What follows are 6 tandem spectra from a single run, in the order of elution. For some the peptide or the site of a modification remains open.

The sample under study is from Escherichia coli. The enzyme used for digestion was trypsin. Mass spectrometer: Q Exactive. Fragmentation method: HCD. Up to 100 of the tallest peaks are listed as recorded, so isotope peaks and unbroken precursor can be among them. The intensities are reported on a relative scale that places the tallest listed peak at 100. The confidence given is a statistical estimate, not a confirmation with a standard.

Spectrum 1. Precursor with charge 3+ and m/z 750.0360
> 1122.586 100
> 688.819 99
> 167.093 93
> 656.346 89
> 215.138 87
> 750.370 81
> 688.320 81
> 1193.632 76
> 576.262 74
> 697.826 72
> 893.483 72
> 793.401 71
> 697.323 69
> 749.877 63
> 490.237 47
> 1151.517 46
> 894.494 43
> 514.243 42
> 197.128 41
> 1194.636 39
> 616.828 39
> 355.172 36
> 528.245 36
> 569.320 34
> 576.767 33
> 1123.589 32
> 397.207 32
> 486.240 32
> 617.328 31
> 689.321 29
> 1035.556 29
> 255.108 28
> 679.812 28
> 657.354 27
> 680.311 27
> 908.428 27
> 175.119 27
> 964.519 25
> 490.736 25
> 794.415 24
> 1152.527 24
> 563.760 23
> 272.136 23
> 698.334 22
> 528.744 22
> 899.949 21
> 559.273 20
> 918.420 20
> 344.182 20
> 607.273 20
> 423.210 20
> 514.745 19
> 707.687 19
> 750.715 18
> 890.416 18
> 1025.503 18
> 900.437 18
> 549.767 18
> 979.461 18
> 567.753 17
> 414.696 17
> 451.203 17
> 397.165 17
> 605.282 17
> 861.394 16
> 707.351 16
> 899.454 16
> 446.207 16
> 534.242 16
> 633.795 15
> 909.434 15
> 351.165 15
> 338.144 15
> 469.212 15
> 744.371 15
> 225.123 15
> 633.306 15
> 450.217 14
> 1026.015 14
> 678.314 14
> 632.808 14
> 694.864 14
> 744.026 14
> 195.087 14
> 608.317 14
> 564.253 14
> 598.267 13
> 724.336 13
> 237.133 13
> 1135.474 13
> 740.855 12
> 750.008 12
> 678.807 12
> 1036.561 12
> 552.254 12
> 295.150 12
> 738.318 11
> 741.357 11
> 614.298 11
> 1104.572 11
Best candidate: GAAGGHTATHH(cam)ASAAPARPQPVE
Confidence: very weak
Alternative assignments: GAAGGHTATH(cam)HASAAPARPQPVE (very weak)
The fragments leave the site open.
Measured neutral mass: 2247.086 Da
What each peak is under the best match: 344.18 [y3], 423.21 [a6], 451.20 [b6], 528.25 [b11++], 528.74 [b11++ iso1], 534.24 [b7-H2O], 552.25 [b7], 563.76 [b12++], 598.27 [b13-H2O++], 605.28 [b8-H2O], 607.27 [b13++], 633.80 [b14-H2O++], 678.31 [b15++], 707.35 [y21+++], 707.69 [y21+++ iso1], 724.34 [b9], 744.03 [precursor-H2O+++], 861.39 [b10], 893.48 [y8], 894.49 [y8 iso1], 899.45 [y17++], 899.95 [y17++ iso1], 964.52 [y9], 1035.56 [y10], 1036.56 [y10 iso1], 1104.57 [y11-H2O], 1122.59 [y11], 1123.59 [y11 iso1], 1193.63 [y12], 1194.64 [y12 iso1]

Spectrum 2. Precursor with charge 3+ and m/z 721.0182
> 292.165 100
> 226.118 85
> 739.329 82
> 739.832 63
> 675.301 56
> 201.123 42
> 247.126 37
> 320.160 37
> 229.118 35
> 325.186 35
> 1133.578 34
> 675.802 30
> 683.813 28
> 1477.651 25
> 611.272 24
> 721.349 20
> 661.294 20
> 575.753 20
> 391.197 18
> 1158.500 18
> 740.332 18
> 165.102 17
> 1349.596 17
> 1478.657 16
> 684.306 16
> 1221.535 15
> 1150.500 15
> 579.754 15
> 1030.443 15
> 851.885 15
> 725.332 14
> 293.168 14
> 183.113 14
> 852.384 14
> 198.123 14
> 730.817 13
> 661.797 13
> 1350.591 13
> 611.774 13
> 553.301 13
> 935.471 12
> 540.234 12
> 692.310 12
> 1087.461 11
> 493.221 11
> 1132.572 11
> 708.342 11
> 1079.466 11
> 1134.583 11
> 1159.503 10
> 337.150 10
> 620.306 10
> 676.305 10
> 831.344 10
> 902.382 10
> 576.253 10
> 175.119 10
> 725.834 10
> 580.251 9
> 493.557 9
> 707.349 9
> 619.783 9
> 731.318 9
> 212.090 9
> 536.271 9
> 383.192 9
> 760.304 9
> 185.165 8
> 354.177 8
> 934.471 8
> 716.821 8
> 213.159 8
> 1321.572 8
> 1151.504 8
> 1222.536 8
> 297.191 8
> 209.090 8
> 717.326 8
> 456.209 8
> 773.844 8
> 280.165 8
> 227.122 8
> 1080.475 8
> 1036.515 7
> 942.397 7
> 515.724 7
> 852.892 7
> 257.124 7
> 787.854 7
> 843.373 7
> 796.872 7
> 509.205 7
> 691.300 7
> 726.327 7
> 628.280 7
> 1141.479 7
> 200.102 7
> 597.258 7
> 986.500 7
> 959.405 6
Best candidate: (cam)-VYAGNEHNHAAQQPQVLDI
Confidence: moderate
Measured neutral mass: 2160.033 Da
What each peak is: 185.17 [internal VL-CO], 198.12 [internal QP-CO], 200.10 [internal AQ], 213.16 [internal VL], 226.12 [internal QP], 227.12 [internal QP iso1], 229.12 [y2-H2O], 247.13 [y2], 257.12 [internal QQ], 292.17 [a2], 293.17 [a2 iso1], 320.16 [b2], 325.19 [internal PQV], 354.18 [internal QQP], 391.20 [b3], 540.23 [b9++], 575.75 [b10++], 576.25 [b10++ iso1], 611.27 [b11++], 611.77 [b11++ iso1], 675.30 [b12++], 675.80 [b12++ iso1], 676.31 [b12++ iso2], 691.30 [b6], 730.82 [b13-NH3++], 731.32 [b13-NH3++ iso1], 739.33 [b13++], 739.83 [b13++ iso1], 740.33 [b13++ iso2], 787.85 [b14++], 843.37 [b15-NH3++], 851.89 [b15++], 852.38 [b15++ iso1], 852.89 [b15++ iso2], 942.40 [b8], 1079.47 [b9], 1080.48 [b9 iso1], 1150.50 [b10], 1151.50 [b10 iso1], 1221.54 [b11], 1222.54 [b11 iso1], 1349.60 [b12], 1350.59 [b12 iso1], 1477.65 [b13], 1478.66 [b13 iso1]

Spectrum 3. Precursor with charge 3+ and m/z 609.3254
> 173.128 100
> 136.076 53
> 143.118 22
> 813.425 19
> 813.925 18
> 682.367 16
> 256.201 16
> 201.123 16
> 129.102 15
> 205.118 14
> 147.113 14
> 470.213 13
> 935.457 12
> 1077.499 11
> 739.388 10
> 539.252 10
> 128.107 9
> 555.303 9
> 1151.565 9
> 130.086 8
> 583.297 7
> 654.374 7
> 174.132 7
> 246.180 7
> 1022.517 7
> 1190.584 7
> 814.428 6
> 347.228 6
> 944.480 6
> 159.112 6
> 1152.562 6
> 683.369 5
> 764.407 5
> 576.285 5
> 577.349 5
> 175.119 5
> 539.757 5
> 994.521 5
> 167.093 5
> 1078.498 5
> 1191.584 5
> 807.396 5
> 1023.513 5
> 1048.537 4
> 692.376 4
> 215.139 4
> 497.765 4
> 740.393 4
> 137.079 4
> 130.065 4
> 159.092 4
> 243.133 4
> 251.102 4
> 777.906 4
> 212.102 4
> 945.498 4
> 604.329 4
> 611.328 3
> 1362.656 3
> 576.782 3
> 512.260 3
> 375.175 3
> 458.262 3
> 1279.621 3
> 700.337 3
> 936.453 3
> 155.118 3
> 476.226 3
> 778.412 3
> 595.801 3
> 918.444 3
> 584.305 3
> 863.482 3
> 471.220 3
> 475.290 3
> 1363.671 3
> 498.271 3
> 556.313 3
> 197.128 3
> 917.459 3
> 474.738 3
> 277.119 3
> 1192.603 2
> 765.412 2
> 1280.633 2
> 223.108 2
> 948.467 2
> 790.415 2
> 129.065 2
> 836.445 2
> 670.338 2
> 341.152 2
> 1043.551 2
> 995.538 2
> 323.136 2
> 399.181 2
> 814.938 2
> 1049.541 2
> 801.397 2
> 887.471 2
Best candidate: TVAGFH(cam)LVGPWEQTVK
Confidence: moderate
Measured neutral mass: 1824.954 Da
What each peak is: 129.10 [y1-H2O], 130.09 [y1-NH3], 147.11 [y1], 159.09 [imm W], 173.13 [a2], 174.13 [a2 iso1], 201.12 [b2], 246.18 [y2], 347.23 [y3], 458.26 [y4-NH3], 470.21 [internal AGFH(cam)], 471.22 [internal AGFH(cam) iso1], 475.29 [y4], 512.26 [internal GFH(cam)L], 604.33 [y5], 670.34 [b6], 777.91 [y13++], 778.41 [y13++ iso1], 790.42 [y6], 813.43 [y14++], 813.93 [y14++ iso1], 814.43 [y14++ iso2], 887.47 [y7], 944.48 [y8], 1043.55 [y9]

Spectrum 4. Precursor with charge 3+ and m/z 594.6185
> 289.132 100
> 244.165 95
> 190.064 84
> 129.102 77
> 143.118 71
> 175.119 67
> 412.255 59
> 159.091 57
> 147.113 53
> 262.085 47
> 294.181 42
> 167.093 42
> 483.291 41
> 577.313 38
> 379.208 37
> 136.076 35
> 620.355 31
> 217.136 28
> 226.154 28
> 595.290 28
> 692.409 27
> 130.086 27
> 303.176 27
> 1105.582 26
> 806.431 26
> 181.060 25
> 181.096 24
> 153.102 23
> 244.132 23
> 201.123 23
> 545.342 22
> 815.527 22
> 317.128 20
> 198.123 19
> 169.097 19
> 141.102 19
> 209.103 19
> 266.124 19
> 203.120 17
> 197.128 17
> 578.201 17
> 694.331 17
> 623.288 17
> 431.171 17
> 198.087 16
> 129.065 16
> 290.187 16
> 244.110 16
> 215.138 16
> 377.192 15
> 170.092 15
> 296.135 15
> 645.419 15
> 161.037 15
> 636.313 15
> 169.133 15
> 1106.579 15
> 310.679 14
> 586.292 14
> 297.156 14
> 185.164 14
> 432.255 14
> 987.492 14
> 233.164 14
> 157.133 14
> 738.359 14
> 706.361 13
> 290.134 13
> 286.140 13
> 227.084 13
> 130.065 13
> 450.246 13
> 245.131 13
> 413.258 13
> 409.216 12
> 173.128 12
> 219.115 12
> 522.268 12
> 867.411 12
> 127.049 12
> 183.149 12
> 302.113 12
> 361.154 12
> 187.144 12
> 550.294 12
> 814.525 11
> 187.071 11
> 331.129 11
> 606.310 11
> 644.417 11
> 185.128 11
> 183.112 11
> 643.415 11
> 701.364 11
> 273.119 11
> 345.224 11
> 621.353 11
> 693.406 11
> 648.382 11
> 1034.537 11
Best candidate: (cam)-C(cam)VNM(ox)VADLWHAPAPK
Confidence: moderate
Measured neutral mass: 1780.834 Da
What each peak is: 129.10 [y1-H2O], 130.09 [y1-NH3], 147.11 [y1], 159.09 [imm W], 190.06 [a1], 226.15 [y2-H2O], 244.17 [y2], 286.14 [internal VAD], 289.13 [a2], 290.13 [a2 iso1], 310.68 [y6++], 317.13 [b2], 361.15 [internal VNM(ox)], 377.19 [internal HAPA], 412.26 [y4], 413.26 [y4 iso1], 431.17 [b3], 483.29 [y5], 522.27 [y14+++], 578.20 [b4], 620.36 [y6], 621.35 [y6 iso1], 806.43 [y7], 1034.54 [y9], 1105.58 [y10], 1106.58 [y10 iso1]

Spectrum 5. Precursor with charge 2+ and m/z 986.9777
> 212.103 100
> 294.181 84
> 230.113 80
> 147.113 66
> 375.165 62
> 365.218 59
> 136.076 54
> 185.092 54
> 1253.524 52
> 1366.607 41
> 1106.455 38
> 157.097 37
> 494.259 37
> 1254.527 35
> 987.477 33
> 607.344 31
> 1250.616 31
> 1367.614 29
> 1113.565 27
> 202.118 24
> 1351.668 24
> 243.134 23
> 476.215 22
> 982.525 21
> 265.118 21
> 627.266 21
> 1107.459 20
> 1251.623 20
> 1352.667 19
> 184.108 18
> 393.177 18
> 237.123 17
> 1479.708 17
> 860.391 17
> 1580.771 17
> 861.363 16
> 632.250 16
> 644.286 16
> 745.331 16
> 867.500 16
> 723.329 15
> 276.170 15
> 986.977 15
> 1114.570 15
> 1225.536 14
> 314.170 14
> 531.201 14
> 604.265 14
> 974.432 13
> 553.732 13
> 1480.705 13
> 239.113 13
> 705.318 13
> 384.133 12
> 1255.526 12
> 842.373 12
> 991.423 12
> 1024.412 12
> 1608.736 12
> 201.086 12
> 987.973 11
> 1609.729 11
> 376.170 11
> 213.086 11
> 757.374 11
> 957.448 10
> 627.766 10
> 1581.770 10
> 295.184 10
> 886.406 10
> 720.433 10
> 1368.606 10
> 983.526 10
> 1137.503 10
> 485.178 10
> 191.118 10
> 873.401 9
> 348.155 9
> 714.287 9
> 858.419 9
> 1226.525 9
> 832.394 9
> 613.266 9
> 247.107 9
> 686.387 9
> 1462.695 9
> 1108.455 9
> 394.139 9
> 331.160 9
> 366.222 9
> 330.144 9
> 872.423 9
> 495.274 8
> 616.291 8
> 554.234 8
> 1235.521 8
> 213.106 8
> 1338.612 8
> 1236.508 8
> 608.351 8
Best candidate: (cam)-ATYTQTHMDFIIEAFK
Confidence: moderate
Measured neutral mass: 1971.941 Da
What each peak is: 136.08 [imm Y], 147.11 [y1], 201.09 [internal EA], 202.12 [a2], 212.10 [b2-H2O], 213.11 [b2-H2O iso1], 230.11 [b2], 237.12 [internal TY-CO], 239.11 [internal TH], 243.13 [internal IE], 247.11 [internal TY-H2O], 265.12 [internal TY], 276.17 [y2-H2O], 294.18 [y2], 295.18 [y2 iso1], 314.17 [internal IEA], 330.14 [internal EAF-H2O], 331.16 [internal TQT], 348.16 [internal EAF], 365.22 [y3], 366.22 [y3 iso1], 375.17 [b3-H2O], 376.17 [b3-H2O iso1], 384.13 [internal HMD], 393.18 [b3], 394.14 [internal MDF], 476.22 [b4-H2O], 485.18 [internal THMD], 494.26 [y4], 531.20 [internal HMDF], 553.73 [b9++], 554.23 [b9++ iso1], 607.34 [y5], 608.35 [y5 iso1], 627.27 [b10++], 627.77 [b10++ iso1], 705.32 [b6-H2O], 720.43 [y6], 723.33 [b6], 832.39 [a7], 842.37 [b7-H2O], 860.39 [b7], 867.50 [y7], 872.42 [y14++], 982.53 [y8], 983.53 [y8 iso1], 986.98 [precursor++], 987.48 [precursor++ iso1], 987.97 [precursor++ iso2], 991.42 [b8], 1106.46 [b9], 1107.46 [b9 iso1], 1108.46 [b9 iso2], 1113.57 [y9], 1114.57 [y9 iso1], 1225.54 [a10], 1235.52 [b10-H2O], 1236.51 [b10-NH3], 1250.62 [y10], 1251.62 [y10 iso1], 1253.52 [b10], 1254.53 [b10 iso1], 1255.53 [b10 iso2], 1338.61 [a11], 1351.67 [y11], 1352.67 [y11 iso1], 1366.61 [b11], 1367.61 [b11 iso1], 1368.61 [b11 iso2], 1580.77 [y13], 1581.77 [y13 iso1], 1608.74 [b13], 1609.73 [b13 iso1]

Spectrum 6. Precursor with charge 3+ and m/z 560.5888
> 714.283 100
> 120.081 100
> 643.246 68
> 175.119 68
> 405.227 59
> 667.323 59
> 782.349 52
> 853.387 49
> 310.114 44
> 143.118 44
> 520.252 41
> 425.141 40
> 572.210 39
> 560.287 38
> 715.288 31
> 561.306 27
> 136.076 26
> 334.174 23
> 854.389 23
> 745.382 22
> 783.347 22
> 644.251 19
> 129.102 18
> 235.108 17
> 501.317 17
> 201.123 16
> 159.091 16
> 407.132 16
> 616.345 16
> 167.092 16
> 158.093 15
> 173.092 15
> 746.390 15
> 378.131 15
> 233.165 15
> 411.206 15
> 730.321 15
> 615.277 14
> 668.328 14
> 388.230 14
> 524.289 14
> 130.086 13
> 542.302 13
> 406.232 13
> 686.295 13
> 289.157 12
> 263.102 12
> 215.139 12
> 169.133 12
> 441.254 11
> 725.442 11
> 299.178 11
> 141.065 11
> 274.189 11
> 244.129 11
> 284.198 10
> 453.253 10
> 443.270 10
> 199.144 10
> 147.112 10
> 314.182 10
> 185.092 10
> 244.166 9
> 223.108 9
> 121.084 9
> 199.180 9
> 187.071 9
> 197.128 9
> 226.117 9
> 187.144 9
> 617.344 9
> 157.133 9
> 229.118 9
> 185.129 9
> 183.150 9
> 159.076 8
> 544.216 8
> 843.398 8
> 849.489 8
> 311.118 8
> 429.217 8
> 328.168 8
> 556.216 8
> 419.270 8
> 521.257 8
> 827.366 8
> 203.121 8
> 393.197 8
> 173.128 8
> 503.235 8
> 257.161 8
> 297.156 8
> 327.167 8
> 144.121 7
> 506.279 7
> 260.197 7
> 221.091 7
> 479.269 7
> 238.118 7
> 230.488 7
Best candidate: (cam)-DHDFAAIADFDMVR
Confidence: moderate
Alternative assignments: DH(cam)DFAAIADFDMVR (very weak)
The fragments leave the site open.
Measured neutral mass: 1678.745 Da
What each peak is under the best match: 120.08 [imm F], 121.08 [imm F iso1], 157.13 [internal AI-CO], 158.09 [y1-NH3], 159.08 [internal AD-CO], 175.12 [y1], 185.13 [internal AI], 187.07 [internal AD], 235.11 [internal DF-CO], 257.16 [y2-NH3], 263.10 [internal DF], 274.19 [y2], 310.11 [b2], 311.12 [b2 iso1], 378.13 [internal DFD], 405.23 [y3], 406.23 [y3 iso1], 407.13 [b3-H2O], 425.14 [b3], 503.24 [y13+++], 520.25 [y4], 521.26 [y4 iso1], 544.22 [a4], 572.21 [b4], 643.25 [b5], 644.25 [b5 iso1], 667.32 [y5], 668.33 [y5 iso1], 714.28 [b6], 715.29 [b6 iso1], 782.35 [y6], 783.35 [y6 iso1], 827.37 [b7], 853.39 [y7], 854.39 [y7 iso1]